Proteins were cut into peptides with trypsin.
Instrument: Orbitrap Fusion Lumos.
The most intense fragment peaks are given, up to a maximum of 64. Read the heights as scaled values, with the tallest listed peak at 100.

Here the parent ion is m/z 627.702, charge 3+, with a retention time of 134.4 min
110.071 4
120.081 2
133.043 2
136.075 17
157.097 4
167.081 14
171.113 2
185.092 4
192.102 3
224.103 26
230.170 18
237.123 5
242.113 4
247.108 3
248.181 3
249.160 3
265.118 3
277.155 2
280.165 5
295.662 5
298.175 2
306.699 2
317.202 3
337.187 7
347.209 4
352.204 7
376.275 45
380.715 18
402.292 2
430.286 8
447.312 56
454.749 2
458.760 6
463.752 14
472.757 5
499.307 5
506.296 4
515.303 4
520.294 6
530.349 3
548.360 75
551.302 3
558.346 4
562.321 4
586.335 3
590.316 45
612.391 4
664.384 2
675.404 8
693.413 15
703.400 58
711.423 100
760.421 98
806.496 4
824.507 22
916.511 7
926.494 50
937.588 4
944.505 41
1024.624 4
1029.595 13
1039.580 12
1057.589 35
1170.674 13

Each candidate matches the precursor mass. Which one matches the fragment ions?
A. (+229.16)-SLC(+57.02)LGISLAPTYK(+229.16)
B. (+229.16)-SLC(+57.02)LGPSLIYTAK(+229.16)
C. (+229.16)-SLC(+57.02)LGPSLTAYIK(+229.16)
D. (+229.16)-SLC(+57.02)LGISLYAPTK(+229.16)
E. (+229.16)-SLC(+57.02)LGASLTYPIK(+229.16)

Candidate B. Matches among the b and y ions: 6 for A, 15 for B, 11 for C, 6 for D and 6 for E.

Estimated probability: 0.99
What each peak is:
* 376.275 = y1 +K(+229.16)
* 447.312 = y2 +A
* 548.360 = y3 +T
* 711.423 = y4 +Y
* 824.507 = y5 +I
* 937.588 = y6 +L
* 1024.624 = y7 +S
* 317.202 = b1 +(+229.16)-S
* 430.286 = b2 +L
* 590.316 = b3 +C(+57.02)
* 703.400 = b4 +L
* 760.421 = b5 +G
* 944.505 = b7 +PS
* 1057.589 = b8 +L
* 1170.674 = b9 +I
* 530.349 = y3-H2O
* 693.413 = y4-H2O
* 347.209 = y4-H2O²⁺
* 806.496 = y5-H2O
* 926.494 = b7-H2O
* 1039.580 = b8-H2O
* 402.292 = a2
* 562.321 = a3
* 675.404 = a4
* 916.511 = a7
* 1029.595 = a8
* 157.097 = int. PS-CO
* 167.081 = int. PS-H2O
* 171.113 = int. LG
* 185.092 = int. PS
* 224.103 = int. GPS-H2O
* 237.123 = int. YT-CO
* 242.113 = int. GPS
* 247.108 = int. YT-H2O
* 249.160 = int. IY-CO
* 265.118 = int. YT
* 277.155 = int. IY
* 280.165 = int. PSL-H2O
* 298.175 = int. PSL
* 133.043 = imm(C(cam))
* 136.075 = imm(Y)
* 230.170 = whole tag